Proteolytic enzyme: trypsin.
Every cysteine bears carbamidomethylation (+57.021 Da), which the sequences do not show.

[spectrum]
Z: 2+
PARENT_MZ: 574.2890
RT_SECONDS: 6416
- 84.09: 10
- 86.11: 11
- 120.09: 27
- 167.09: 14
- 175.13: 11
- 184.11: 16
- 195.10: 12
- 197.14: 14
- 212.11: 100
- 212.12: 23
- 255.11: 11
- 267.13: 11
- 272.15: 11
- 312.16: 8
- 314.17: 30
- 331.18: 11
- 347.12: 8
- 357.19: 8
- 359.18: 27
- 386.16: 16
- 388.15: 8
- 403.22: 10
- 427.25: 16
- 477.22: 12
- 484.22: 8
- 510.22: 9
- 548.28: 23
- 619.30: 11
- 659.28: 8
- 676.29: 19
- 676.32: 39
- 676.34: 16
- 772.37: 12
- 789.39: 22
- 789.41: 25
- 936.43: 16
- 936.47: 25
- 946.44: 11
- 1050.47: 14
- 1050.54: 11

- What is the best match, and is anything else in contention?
  #1 PNFIGAAGMNR, very strong, 99%

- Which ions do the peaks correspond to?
  a(2) = 184.11, b(3) = 359.18, y(4) = 477.22, y(6) = 619.30, y(7) = 676.32, y(8)-NH3 = 772.37, y(8) = 789.41, y(9) = 936.47

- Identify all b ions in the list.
  b3.